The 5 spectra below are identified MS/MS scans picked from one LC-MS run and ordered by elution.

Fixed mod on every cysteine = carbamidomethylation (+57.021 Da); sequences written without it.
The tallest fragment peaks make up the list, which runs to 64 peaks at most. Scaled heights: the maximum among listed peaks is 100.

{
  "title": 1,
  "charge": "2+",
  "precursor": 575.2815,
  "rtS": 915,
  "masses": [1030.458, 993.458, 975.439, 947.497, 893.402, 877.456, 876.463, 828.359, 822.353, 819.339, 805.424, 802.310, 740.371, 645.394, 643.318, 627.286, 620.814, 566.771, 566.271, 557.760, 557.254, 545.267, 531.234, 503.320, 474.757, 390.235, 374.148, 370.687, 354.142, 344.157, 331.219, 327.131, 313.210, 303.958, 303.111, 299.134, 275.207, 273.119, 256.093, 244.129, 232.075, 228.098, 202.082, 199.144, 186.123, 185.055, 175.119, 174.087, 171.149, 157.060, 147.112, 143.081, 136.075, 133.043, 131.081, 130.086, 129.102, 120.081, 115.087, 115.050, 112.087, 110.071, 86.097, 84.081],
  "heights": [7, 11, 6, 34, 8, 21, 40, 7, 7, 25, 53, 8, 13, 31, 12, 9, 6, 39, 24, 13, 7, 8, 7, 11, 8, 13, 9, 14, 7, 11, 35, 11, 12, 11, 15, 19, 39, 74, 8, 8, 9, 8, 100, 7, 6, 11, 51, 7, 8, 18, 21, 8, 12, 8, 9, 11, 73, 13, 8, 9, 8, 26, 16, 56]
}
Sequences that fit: {"ASFNHFDRR": "high, 90%"}
PTMs: none
Formula: C50H72N18O14
Bonds covered: 2 of 8
Protein match: Alpha-actinin-2 (Actn2, Q9JI91)
Residues the ladder does not order: A1-D7
Ion assignments: 110.071: imm. H; 112.087: imm. R-NH3; 120.081: imm. F; 131.081: a2; 175.119: y1; 313.210: y2-H2O; 331.219: y2; 566.271: parent-H2O^2; 566.771: parent-NH3^2; 802.310: b7-NH3; 819.339: b7; 975.439: b8

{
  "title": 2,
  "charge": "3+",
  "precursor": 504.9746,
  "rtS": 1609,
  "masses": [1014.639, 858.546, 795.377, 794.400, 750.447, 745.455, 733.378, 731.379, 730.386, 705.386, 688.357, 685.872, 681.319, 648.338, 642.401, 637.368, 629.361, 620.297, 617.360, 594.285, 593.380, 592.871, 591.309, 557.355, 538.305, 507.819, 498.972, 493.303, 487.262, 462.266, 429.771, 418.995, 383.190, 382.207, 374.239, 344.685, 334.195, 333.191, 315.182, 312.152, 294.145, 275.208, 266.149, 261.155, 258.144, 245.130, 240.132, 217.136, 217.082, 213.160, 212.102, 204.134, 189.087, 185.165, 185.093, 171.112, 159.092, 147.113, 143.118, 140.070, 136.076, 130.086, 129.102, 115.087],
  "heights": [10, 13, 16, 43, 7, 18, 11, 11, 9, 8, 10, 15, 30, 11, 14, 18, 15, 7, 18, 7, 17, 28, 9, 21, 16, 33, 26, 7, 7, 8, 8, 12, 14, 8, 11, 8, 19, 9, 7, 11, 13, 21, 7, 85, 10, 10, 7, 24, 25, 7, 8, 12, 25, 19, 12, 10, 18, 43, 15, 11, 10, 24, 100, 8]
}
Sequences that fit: {"QTVAVGVIKNVEKK": "very high, 99%"}
PTMs: none
Formula: C67H121N19O20
Bonds covered: 9 of 13
Protein match: Elongation factor 1-alpha 2 (Eef1a2, P62631)
Residues the ladder does not order: Q1-T2, G6-V7, N10-E12
Ion assignments: 129.102: y1-H2O; 130.086: y1-NH3; 147.113: y1; 212.102: b2-H2O; 275.208: y2; 312.152: b3-NH3; 382.207: b4-H2O; 383.190: b4-NH3; 429.771: y7^2; 498.972: parent-H2O^3; 507.819: y9^2; 538.305: b6-H2O; 557.355: y10^2; 592.871: y11^2; 617.360: y5; 637.368: b7-H2O; 642.401: y12^2; 745.455: y6; 750.447: b8-H2O; 858.546: y7; 1014.639: y9

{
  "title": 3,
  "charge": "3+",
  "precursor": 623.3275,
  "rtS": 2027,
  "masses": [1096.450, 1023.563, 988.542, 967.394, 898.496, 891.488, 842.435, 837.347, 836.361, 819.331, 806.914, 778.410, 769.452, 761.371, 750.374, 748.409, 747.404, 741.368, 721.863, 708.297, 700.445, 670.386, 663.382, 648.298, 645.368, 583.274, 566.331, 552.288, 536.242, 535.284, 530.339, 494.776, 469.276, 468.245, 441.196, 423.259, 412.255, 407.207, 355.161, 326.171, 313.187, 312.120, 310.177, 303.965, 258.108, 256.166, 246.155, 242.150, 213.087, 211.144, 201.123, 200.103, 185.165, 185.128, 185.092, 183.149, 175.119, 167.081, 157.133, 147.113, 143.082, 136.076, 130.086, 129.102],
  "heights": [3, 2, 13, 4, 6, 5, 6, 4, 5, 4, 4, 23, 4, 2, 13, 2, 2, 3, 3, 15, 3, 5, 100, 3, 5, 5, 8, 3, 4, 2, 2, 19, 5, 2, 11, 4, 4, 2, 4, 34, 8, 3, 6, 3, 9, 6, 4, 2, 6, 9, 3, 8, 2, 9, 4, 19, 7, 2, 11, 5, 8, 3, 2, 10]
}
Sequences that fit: {"ALALGGTCTGEHGIGLGKR": "high, 90%"}
PTMs: only the fixed ones
Formula: C78H134N26O25S
Bonds covered: 8 of 18
Protein match: Probable D-lactate dehydrogenase, mitochondrial (Ldhd, Q7TNG8)
Residues the ladder does not order: A1-L2, G6-T9, G10-H12, G13-I14, G15-K18
Ion assignments: 157.133: a2; 175.119: y1; 185.128: b2; 256.166: b3; 530.339: y5; 566.331: b7-H2O; 700.445: y7; 721.863: y14^2; 741.368: y15-H2O^2; 750.374: y15^2; 806.914: y16^2; 842.435: y17^2; 1023.563: y10
Another precursor seems to contribute: AADPIDPPGPPAK (2+), giving 143.082: b2; 147.113: y1; 258.108: b3; 355.161: b4; 412.255: y4; 468.245: b5; 469.276: y5; 583.274: b6; 663.382: y7; 778.410: y8; 891.488: y9; 988.542: y10

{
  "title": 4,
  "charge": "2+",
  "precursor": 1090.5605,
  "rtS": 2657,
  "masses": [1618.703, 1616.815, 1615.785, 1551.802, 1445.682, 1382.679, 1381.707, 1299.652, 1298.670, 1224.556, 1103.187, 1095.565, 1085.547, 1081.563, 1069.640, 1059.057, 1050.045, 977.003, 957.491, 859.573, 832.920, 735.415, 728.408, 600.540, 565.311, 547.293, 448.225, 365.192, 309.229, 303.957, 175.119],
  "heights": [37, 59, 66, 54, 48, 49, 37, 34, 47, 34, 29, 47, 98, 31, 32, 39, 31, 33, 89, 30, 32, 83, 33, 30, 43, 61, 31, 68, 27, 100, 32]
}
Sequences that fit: {"GGLHTVAVM(+15.99)NVGAPAAGMNAAVR": "high, 90%"}
PTMs: oxidation on M9
Formula: C91H154N30O28S2
Bonds covered: 8 of 22
Protein match: ATP-dependent 6-phosphofructokinase, muscle type (Pfkm, P47857)
Residues the ladder does not order: G1-L3, T5-V6, A7-V8, N10-V11, G12-A13, P14-V22
Ion assignments: 175.119: y1; 365.192: b4; 448.225: b5-H2O; 547.293: b6-H2O; 565.311: b6; 735.415: b8; 957.491: y10; 977.003: y20^2; 1081.563: parent-H2O^2; 1085.547: y12; 1095.565: b11; 1298.670: y14; 1381.707: y15-CH4SO; 1445.682: y15; 1551.802: y17-CH4SO; 1615.785: y17

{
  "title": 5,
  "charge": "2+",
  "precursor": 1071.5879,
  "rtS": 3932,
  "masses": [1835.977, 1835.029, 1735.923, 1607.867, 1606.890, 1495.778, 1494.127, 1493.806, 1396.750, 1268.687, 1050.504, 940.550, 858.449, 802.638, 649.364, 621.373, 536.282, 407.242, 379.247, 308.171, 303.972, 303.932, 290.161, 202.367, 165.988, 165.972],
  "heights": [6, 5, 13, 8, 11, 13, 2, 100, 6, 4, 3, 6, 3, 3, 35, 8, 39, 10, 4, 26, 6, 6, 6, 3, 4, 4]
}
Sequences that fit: {"GIHVEIPGAQAESLGPLQVAR": "high, 90%"}
PTMs: none
Formula: C94H156N28O29
Bonds covered: 7 of 20
Residues the ladder does not order: G1-H3, G8-A9, Q10-E12, S13-R21
Ion assignments: 290.161: b3-H2O; 308.171: b3; 379.247: a4; 407.242: b4; 536.282: b5; 621.373: a6; 649.364: b6; 940.550: y9; 1268.687: y12; 1396.750: y14; 1493.806: y15; 1606.890: y16; 1735.923: y17

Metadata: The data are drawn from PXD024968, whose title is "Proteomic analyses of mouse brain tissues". Source organism: Mus musculus. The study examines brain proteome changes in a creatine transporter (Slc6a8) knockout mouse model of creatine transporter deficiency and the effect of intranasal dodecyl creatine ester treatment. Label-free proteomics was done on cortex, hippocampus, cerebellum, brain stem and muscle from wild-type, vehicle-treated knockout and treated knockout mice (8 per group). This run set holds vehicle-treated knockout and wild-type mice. The peptides result from digestion with trypsin. MS2 spectra: HCD, acquired on Q Exactive HF.